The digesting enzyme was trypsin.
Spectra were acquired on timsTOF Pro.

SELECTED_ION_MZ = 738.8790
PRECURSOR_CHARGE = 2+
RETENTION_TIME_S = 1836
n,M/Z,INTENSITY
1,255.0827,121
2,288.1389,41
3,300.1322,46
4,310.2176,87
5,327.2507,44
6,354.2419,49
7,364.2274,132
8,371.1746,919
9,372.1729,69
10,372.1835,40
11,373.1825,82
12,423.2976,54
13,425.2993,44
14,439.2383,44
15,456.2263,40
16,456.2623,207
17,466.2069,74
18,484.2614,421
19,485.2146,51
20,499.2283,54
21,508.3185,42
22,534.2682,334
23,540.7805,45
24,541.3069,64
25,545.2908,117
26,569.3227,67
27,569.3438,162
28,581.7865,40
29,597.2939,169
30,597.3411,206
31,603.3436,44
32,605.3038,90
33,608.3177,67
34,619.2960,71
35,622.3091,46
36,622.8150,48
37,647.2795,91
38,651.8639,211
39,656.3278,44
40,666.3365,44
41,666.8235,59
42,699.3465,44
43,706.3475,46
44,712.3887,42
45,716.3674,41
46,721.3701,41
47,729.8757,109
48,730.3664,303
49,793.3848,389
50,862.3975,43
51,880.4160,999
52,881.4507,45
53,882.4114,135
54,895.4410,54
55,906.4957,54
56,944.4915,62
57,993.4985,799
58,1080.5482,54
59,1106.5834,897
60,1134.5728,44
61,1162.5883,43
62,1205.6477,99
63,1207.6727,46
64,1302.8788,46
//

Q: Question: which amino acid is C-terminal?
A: Lysine (K).

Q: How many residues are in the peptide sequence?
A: Number of residues: 13.

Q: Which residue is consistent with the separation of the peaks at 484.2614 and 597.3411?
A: A difference of 113.0797 is observed; it matches leucine or isoleucine (L/I), residue mass 113.0841.

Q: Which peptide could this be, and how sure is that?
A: C(pam)PVIISSTAHYSK [confident, 99%]

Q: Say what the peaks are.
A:
mz,ion
371.17,b3
423.30,internal-PVII
456.26,a4
484.26,b4
534.27,y4
540.78,b10++
569.34,a5
597.34,b5
605.30,y5
622.31,b11++
622.82,b11++ M+1
651.86,y12++
706.35,y6
729.88,precursor-H2O++
730.37,precursor-NH3++
793.38,y7
862.40,y8-H2O
880.42,y8
993.50,y9
1080.55,b10
1106.58,y10
1205.65,y11

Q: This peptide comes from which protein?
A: Threonine synthase-like 1 (THNSL1, Q8IYQ7), residues 658 to 670.

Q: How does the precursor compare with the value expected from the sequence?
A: Referenced to the computed m/z of 738.8794, the error is -0.5 ppm.

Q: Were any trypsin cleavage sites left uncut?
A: No, none.